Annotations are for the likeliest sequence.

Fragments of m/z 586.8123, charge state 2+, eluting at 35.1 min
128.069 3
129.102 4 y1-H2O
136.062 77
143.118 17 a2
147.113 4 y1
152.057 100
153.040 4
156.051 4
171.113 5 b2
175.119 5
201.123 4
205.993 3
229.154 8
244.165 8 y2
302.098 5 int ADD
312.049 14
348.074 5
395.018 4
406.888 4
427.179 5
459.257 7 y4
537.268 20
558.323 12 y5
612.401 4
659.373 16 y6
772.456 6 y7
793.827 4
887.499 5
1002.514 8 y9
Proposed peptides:
#1 VADDLTVTNPK - very strong, 99%
Error: +1.3 ppm
Cleavages seen: 7 of 10
Protein: Enolase 1 (ENO1, P00924)
Organism: Saccharomyces cerevisiae
Measured neutral mass: 1171.610 Da
Specificity: one end was not made by the enzyme
Order not fixed by the main ion series: V1-A2, T8-N9

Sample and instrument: The material is from Homo sapiens. Sample conditions: material: cancer cell line. For digestion, trypsin was used. Mass spectrometer Q Exactive Plus, fragmentation HCD.